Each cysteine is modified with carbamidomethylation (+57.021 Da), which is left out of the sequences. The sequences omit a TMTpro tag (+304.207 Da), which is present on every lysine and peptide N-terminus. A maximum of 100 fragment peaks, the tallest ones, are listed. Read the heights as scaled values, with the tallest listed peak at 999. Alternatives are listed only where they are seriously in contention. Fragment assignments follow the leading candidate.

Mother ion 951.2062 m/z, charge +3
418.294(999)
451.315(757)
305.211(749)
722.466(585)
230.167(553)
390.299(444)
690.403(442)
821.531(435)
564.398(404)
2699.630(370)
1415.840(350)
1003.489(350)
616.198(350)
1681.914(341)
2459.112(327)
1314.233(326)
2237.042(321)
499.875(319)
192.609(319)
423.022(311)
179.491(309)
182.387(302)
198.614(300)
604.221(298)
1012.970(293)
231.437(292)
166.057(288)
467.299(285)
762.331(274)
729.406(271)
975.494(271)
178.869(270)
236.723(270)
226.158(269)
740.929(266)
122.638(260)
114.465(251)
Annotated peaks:
m/z 451.315: y1
m/z 564.398: y2
m/z 722.466: y4
m/z 821.531: y5
m/z 418.294: b1
m/z 690.403: b4
m/z 975.494: b7-H3PO4
m/z 390.299: a1
m/z 305.211: cleaved tag
Proposed peptide: INASTDS(+79.97)LAKDLIVSALK (65%); INAST(+79.97)DSLAKDLIVSALK (20%); something else (15%)
Source protein: A-kinase anchor protein 4 (AKAP4, Q5JQC9)
Residues: 533-550
Taxon: Homo sapiens
Measured neutral mass: 2850.597 Da

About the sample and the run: Derived from Homo sapiens. Enzyme used for proteolysis: trypsin. Tandem mass spectra were obtained on Q Exactive by means of HCD fragmentation.